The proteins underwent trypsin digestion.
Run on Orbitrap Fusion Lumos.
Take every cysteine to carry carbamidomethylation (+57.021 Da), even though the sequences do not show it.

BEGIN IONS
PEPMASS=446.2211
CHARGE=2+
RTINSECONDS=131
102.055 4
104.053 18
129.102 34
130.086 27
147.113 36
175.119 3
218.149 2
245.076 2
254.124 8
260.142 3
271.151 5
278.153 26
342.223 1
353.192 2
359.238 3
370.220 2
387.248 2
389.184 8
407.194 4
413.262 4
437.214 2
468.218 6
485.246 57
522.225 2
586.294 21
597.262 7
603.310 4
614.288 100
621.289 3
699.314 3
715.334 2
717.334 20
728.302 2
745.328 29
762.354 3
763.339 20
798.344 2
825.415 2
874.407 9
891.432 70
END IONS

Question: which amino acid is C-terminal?
That is lysine (K).

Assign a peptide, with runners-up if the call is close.
NRVDEMK [0.99]

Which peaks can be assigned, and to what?
y1 147.113
y2 278.153
y3 407.194
y4 522.225
y5 621.289
b2 271.151
b3 370.220
b4 485.246
b5 614.288
b6 745.328
y1-H2O 129.102
y1-NH3 130.086
y2-H2O 260.142
y3-H2O 389.184
b2-NH3 254.124
b3-NH3 353.192
b4-NH3 468.218
b5-NH3 597.262
b6-NH3 728.302
a3 342.223
a5 586.294
a6 717.334
p-H2O^2 437.214
p 891.432
internal DE 245.076
Imm-E 102.055
Imm-M 104.053

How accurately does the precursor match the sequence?
The error is -0.4 ppm relative to the theoretical m/z of 446.2213.